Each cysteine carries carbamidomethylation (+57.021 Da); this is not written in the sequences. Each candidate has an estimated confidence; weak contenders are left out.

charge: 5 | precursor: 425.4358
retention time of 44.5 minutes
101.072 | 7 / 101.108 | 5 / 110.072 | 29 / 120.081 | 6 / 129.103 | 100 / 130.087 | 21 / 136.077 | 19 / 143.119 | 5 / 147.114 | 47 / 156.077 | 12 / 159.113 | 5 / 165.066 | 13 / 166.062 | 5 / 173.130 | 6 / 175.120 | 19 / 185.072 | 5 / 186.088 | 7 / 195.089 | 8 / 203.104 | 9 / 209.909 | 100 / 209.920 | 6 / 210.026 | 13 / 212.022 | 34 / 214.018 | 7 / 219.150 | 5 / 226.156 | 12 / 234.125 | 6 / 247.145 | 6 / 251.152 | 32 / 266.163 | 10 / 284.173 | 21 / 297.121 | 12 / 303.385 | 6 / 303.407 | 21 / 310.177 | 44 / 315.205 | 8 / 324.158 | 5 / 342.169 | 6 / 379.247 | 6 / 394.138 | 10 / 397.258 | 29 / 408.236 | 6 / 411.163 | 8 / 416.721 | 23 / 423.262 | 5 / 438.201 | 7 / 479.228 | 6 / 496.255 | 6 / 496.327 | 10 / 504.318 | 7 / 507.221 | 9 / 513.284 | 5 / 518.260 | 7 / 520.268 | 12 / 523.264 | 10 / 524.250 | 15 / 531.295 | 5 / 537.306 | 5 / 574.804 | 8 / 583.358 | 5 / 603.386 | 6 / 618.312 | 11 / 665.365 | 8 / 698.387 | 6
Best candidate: KTEPKPERHPPQDSVLHK (prob. 0.90)
Mods: none
Theoretical neutral mass: 2122.1283 Da
Precursor error: +6.7 ppm
Intensity explained: 33%
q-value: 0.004
Precursor neutral mass: 2122.143 Da
Order not shown by the fragments: K1-Q12
Marked peaks:
101.072,imm(Q)
101.108,a1
110.072,imm(H)
129.103,y1-H2O
130.087,y1-NH3
147.114,y1
266.163,y2-H2O
284.173,y2
342.169,b3-NH3
379.247,y3-H2O
397.258,y3
496.327,y4
583.358,y5
698.387,y6

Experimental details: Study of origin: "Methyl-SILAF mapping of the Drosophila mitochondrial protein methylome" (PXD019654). The sample was sourced from Drosophila melanogaster. The protease here was trypsin. Fragmentation was carried out by HCD.